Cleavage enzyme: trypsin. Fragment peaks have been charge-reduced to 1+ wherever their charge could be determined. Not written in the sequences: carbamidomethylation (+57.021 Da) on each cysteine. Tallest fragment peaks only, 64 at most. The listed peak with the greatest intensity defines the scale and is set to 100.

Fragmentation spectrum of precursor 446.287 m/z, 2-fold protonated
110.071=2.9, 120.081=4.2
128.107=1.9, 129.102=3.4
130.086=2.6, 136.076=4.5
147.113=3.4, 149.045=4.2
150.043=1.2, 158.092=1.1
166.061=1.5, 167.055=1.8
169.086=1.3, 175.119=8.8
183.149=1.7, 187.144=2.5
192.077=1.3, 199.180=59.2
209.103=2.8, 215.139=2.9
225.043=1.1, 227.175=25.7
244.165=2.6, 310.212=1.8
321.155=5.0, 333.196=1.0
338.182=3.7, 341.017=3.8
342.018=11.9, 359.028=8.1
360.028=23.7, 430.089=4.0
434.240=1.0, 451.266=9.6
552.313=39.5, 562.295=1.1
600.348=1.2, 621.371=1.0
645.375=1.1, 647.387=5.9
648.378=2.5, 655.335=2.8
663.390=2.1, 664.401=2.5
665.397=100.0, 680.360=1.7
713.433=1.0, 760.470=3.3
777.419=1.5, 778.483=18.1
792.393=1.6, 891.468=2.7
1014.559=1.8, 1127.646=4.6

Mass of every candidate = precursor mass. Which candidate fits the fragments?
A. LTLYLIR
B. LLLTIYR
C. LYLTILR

B. Matching b and y ions: 3 for A, 7 for B and 2 for C.

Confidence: highly likely
Marked peaks: Y immonium 136.076, y1-NH3 158.092, y1 175.119, int. LT-CO 187.144, a2 199.180, int. LT 215.139, b2 227.175, y2-NH3 321.155, y2 338.182, y3-NH3 434.240, y3 451.266, y4 552.313, y5-H2O 647.387, y5 665.397, y6-H2O 760.470, y6 778.483